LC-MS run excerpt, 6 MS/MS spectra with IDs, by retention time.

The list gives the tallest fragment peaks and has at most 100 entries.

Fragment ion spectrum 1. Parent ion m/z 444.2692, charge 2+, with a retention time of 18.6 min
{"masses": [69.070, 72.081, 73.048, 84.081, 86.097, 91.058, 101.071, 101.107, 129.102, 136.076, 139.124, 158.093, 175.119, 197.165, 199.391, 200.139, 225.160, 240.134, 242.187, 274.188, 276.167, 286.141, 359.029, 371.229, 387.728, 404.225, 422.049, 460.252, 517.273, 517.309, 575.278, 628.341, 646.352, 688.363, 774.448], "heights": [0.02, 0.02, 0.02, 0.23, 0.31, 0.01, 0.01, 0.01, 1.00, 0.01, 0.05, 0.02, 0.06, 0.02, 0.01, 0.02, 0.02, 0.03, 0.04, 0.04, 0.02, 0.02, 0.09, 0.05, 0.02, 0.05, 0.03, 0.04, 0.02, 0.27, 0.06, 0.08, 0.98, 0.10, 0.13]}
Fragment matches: 84.081 -> immonium K-NH3, 86.097 -> immonium L/I, 101.071 -> immonium Q, 101.107 -> immonium K, 158.093 -> y1-NH3, 175.119 -> y1, 225.160 -> b2-NH3, 242.187 -> b2, 276.167 -> y2, 371.229 -> b3, 387.728 -> y6++, 404.225 -> y3, 517.309 -> y4, 628.341 -> y5-H2O, 646.352 -> y5, 774.448 -> y6
Proposed peptide: IKELQTR, probability 99%

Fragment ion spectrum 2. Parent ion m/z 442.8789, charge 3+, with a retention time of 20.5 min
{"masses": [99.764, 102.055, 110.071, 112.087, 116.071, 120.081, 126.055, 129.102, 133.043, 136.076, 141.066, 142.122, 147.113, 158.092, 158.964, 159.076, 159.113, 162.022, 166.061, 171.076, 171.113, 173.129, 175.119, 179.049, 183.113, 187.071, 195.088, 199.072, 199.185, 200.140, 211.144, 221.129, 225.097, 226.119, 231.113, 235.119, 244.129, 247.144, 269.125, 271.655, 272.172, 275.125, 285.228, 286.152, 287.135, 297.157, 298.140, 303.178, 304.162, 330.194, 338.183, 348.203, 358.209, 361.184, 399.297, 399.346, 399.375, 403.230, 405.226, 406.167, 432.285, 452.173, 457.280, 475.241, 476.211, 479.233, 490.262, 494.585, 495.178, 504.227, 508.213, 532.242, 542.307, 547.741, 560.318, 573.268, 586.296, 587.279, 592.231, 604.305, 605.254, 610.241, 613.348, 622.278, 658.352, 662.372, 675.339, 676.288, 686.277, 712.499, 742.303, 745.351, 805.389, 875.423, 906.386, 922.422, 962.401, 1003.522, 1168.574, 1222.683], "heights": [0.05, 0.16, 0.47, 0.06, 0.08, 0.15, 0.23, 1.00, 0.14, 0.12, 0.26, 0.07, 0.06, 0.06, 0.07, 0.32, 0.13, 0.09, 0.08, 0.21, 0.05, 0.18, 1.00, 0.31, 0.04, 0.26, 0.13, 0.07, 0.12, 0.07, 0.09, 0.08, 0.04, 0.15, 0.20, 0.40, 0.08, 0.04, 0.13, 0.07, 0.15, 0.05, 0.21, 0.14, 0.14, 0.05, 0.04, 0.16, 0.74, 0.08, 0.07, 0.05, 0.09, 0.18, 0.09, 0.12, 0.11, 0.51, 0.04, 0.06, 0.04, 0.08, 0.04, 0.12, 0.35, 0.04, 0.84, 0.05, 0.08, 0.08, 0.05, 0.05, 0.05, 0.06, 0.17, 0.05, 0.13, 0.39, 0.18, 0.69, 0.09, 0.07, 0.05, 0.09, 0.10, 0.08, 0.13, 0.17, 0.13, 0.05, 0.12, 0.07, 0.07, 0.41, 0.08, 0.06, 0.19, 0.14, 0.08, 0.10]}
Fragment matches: 102.055 -> immonium E, 110.071 -> immonium H, 112.087 -> immonium R-NH3, 133.043 -> immonium C(cam), 158.092 -> y1-NH3, 175.119 -> y1, 211.144 -> b2, 286.152 -> y2-H2O, 287.135 -> y2-NH3, 304.162 -> y2, 330.194 -> b3-H2O, 348.203 -> b3, 403.230 -> y3, 405.226 -> b4, 452.173 -> int(PHGC(+57.02)), 490.262 -> y4, 586.296 -> y5-H2O, 587.279 -> y5-NH3, 604.305 -> y5, 610.241 -> int(PHGC(+57.02)GT), 622.278 -> b6, 745.351 -> y7-NH3, 906.386 -> b9-H2O, 962.401 -> y9-NH3
Proposed peptide: LPHGC(+57.02)GTNSVER, probability 99%

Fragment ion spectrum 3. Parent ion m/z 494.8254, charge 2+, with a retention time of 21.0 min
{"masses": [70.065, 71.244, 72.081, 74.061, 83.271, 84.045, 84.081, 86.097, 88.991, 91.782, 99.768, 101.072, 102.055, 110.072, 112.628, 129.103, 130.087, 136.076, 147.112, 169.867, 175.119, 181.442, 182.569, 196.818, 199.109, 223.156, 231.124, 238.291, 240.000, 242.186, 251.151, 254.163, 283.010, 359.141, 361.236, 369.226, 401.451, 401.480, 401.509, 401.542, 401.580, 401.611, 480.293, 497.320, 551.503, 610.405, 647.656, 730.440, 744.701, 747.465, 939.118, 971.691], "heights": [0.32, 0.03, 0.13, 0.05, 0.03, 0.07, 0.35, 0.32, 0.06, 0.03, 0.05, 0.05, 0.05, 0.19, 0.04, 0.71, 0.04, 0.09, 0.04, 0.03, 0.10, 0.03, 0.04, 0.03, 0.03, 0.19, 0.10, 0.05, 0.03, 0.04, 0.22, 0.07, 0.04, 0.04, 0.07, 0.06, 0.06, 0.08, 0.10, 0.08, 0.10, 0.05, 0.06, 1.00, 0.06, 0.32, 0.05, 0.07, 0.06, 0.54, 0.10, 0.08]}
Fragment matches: 70.065 -> immonium P, 84.081 -> immonium K-NH3, 86.097 -> immonium L/I, 110.072 -> immonium H, 129.103 -> y1-H2O, 130.087 -> y1-NH3, 147.112 -> y1, 223.156 -> int(HI-CO), 242.186 -> b2, 251.151 -> int(HI), 254.163 -> int(PR), 361.236 -> b3-H2O, 480.293 -> y4-NH3, 497.320 -> y4, 610.405 -> y5, 730.440 -> y6-NH3, 747.465 -> y6
Proposed peptide: LKHIPRPK, probability 98%

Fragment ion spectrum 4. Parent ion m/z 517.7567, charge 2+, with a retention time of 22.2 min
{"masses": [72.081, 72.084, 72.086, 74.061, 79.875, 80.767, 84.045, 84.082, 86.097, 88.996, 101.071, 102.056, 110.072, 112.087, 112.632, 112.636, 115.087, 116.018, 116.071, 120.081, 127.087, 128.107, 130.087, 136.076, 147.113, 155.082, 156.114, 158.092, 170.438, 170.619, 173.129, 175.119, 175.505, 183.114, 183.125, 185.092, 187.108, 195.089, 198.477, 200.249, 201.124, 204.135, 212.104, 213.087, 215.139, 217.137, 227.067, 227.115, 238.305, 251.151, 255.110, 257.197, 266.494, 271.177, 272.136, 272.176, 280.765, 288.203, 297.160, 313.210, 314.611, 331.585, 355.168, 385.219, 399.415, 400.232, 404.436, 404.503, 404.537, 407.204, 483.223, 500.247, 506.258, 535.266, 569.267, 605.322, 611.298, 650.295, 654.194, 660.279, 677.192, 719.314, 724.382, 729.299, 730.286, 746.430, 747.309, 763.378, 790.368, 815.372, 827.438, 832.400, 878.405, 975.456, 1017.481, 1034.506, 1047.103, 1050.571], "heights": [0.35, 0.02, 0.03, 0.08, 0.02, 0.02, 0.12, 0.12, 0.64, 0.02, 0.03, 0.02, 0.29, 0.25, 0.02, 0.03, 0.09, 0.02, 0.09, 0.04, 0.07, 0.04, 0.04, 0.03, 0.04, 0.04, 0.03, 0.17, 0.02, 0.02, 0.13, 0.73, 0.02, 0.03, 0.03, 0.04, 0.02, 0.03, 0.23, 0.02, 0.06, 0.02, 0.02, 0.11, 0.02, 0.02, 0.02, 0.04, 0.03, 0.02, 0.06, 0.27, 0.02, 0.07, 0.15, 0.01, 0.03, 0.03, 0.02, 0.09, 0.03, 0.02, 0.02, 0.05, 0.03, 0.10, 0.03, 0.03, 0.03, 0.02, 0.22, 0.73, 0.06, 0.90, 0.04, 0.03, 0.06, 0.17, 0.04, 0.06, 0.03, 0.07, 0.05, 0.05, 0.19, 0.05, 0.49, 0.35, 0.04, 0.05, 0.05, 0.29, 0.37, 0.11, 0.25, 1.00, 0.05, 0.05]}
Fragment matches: 86.097 -> immonium L/I, 112.087 -> immonium R-NH3, 158.092 -> y1-NH3, 173.129 -> int(SI-CO), 175.119 -> y1, 183.114 -> int(SI-H2O), 201.124 -> int(SI), 255.110 -> b2-NH3, 271.177 -> y2-NH3, 272.136 -> b2, 288.203 -> y2, 385.219 -> b3, 483.223 -> b4-NH3, 500.247 -> b4, 535.266 -> y4, 650.295 -> y5, 660.279 -> b5, 719.314 -> a6, 729.299 -> b6-H2O, 730.286 -> b6-NH3, 747.309 -> b6, 763.378 -> y6, 878.405 -> y7, 1034.506 -> prec
Proposed peptide: RDIDC(+57.02)SIR, probability 99%

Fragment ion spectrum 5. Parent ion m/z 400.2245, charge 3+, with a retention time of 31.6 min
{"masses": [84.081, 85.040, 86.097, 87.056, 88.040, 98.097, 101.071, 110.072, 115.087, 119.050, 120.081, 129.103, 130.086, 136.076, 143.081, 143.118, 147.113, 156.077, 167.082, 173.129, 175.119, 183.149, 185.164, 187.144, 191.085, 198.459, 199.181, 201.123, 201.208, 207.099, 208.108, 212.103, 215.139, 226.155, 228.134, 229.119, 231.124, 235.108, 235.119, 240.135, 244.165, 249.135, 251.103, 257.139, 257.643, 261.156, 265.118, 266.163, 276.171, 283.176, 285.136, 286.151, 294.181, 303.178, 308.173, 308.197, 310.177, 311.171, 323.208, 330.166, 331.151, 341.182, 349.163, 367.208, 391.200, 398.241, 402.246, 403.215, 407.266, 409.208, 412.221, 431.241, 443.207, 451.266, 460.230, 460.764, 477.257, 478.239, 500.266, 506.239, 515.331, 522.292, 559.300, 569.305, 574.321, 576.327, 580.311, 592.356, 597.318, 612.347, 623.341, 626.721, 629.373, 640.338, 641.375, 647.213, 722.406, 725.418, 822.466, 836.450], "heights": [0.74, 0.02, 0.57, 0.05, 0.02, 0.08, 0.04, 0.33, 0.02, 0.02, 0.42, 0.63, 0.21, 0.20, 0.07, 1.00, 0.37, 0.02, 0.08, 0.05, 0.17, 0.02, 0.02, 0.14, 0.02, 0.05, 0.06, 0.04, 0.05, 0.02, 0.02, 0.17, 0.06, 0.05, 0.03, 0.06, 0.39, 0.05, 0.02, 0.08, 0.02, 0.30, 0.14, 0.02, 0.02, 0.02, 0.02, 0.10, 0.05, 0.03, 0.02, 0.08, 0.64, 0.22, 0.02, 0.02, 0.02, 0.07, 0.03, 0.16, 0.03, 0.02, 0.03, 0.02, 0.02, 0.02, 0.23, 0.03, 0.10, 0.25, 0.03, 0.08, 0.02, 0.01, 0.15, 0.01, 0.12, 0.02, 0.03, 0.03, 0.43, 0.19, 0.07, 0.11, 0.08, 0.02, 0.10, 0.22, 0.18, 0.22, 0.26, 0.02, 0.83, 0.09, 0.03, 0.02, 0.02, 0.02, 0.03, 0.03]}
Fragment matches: 84.081 -> immonium K-NH3, 86.097 -> immonium L/I, 87.056 -> immonium N, 88.040 -> immonium D, 110.072 -> immonium H, 120.081 -> immonium F, 129.103 -> y1-H2O, 130.086 -> y1-NH3, 147.113 -> y1, 249.135 -> b2-NH3, 266.163 -> b2, 276.171 -> y2-H2O, 294.181 -> y2, 311.171 -> int(PNV), 330.166 -> int(TLD), 349.163 -> int(HPN), 391.200 -> y3-H2O, 409.208 -> y3, 412.221 -> int(PNVT), 460.230 -> b4-NH3, 477.257 -> b4, 522.292 -> y4, 559.300 -> b5-NH3, 576.327 -> b5, 623.341 -> y5, 722.406 -> y6, 836.450 -> y7
Proposed peptide: KHPNVTLDFK, probability 99%

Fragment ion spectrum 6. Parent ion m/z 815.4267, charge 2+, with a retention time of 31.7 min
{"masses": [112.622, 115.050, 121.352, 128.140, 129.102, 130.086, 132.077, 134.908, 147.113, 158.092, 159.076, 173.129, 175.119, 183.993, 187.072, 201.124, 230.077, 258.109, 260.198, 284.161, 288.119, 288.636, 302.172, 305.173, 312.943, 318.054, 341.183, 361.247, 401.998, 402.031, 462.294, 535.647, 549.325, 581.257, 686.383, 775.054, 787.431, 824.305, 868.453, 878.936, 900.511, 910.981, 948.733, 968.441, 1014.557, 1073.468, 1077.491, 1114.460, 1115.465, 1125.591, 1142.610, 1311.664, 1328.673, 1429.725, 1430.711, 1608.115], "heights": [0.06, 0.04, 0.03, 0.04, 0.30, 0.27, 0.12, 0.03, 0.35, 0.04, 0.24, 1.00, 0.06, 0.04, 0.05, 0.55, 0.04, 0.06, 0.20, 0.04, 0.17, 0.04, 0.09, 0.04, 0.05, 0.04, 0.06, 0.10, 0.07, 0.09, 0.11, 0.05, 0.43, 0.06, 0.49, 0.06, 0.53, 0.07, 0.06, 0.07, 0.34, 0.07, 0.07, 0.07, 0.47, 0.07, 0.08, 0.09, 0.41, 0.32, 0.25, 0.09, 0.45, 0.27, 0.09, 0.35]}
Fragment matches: 129.102 -> y1-H2O, 130.086 -> y1-NH3, 147.113 -> y1, 159.076 -> int(TG), 173.129 -> a2, 187.072 -> int(GE), 201.124 -> b2, 258.109 -> int(EQ), 260.198 -> y2, 284.161 -> b3-H2O, 288.119 -> int(TGE), 302.172 -> b3, 341.183 -> b4-H2O, 361.247 -> y3, 462.294 -> y4, 549.325 -> y5, 686.383 -> y6, 787.431 -> y7, 900.511 -> y8, 1014.557 -> y9, 1125.591 -> y10-NH3, 1142.610 -> y10, 1311.664 -> y12-NH3, 1328.673 -> y12, 1429.725 -> y13
Proposed peptide: SLTGEQNLTHSTTLK, probability 99%

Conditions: The sample is from Schistosoma mansoni. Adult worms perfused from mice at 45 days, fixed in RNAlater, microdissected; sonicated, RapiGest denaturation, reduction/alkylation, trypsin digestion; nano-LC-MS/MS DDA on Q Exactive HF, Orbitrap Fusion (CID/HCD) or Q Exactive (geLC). Conditions of this sample: material: esophageal fragment; time: adult, 45 days after mouse infection. The proteins underwent trypsin digestion.